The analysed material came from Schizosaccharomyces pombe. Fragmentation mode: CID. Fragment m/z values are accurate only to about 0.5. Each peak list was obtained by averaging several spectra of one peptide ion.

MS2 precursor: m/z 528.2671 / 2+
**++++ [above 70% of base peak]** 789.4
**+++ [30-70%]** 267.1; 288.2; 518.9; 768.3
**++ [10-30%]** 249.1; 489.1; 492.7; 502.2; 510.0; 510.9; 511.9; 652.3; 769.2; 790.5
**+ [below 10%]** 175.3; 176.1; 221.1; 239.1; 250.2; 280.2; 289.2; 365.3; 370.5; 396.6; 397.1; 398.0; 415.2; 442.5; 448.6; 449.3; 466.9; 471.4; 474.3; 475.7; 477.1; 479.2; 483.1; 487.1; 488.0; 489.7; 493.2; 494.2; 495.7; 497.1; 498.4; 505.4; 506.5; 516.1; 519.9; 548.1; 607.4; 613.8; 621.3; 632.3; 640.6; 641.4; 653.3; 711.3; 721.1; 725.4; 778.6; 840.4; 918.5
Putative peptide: HEPAAFDLR (0.99)
Modifications: none | Explained intensity: 50% | Protein match: Phospholipid:diacylglycerol acyltransferase (plh1, O94680) | Protein positions: 570-578 | Species: Schizosaccharomyces pombe | Stretches of unproven order: P3-A4, A5-D7, L8-R9
What each peak is:
789.4 → y7+
518.9 → prec-H2O++
768.3 → b7+
288.2 → y2+
267.1 → b2+
790.5 → y7+ 13C
249.1 → b2-H2O+
769.2 → b7+ 13C
918.5 → y8+
621.3 → y5+
239.1 → a2+